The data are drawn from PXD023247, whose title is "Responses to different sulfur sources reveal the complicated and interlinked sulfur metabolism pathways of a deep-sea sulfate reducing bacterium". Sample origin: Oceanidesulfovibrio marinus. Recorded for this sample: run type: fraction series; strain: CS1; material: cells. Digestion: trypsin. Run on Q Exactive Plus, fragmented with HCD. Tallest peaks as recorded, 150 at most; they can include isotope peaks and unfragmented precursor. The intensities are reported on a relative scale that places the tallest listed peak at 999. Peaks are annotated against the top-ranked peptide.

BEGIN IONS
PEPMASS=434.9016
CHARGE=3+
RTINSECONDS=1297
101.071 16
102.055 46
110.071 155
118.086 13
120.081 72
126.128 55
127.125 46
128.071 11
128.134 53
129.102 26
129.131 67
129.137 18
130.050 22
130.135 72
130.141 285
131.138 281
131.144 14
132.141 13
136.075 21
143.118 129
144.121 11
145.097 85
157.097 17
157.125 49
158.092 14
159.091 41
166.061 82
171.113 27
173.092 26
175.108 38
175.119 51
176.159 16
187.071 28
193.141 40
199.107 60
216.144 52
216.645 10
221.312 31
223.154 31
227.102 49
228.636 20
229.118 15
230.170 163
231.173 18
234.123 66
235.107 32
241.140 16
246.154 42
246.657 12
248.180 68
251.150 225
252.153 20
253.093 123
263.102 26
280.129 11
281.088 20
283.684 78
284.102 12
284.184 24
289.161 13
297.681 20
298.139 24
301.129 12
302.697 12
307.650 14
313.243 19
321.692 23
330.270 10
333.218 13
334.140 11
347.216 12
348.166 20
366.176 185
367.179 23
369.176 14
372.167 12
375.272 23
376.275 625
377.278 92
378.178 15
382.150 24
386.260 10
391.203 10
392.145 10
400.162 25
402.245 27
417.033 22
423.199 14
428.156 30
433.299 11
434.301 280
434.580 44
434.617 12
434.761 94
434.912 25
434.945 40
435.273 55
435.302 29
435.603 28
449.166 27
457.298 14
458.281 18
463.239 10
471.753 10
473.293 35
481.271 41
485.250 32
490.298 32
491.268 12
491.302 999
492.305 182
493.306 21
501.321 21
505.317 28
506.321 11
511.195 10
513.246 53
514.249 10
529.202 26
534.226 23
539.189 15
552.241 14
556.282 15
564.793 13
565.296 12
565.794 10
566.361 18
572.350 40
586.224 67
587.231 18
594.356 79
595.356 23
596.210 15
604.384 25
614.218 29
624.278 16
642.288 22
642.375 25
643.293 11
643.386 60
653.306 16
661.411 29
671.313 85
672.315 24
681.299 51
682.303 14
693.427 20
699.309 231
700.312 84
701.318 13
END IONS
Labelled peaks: 102.055 Imm-E, 110.071 Imm-H, 120.081 Imm-F, 126.128 tag reporter, 127.125 tag reporter, 128.134 tag reporter, 129.131 tag reporter, 129.137 tag reporter, 130.135 tag reporter, 130.141 tag reporter, 131.138 tag reporter, 131.144 tag reporter, 132.141 tag reporter 13C, 143.118 int GI-28, 144.121 int GI-28 13C, 171.113 int GI, 187.071 int EG, 223.154 a2, 229.118 int ID, 230.170 intact tag, 231.173 intact tag 13C, 235.107 int DF-28, 246.154 y2^2+, 246.657 y2^2+ 13C, 251.150 b2, 252.153 b2 13C, 253.093 int HD, 263.102 int DF, 302.697 y3^2+, 334.140 int FEG, 348.166 b3-18, 366.176 b3, 367.179 b3 13C, 376.275 y1, 377.278 y1 13C, 392.145 int DFE, 400.162 int HDF, 449.166 int DFEG, 473.293 y2-18, 485.250 a4, 491.302 y2, 492.305 y2 13C, 493.306 y2 13C2, 513.246 b4, 514.249 b4 13C, 529.202 int HDFE, 604.384 y3, 624.278 b5-18, 642.288 b5, 643.293 b5 13C, 661.411 y4, 671.313 a6, 672.315 a6 13C, 681.299 b6-18, 682.303 b6-18 13C, 699.309 b6, 700.312 b6 13C, 701.318 b6 13C2
Putative IDs:
* IHDFEGIDK(+229.16) | 99%
Mods: a TMT 6/10/11-plex tag on K9
Bonds covered: 7 of 8
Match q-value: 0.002
Observed mass: 1301.683 Da
Residues whose order the peaks leave open: I1-H2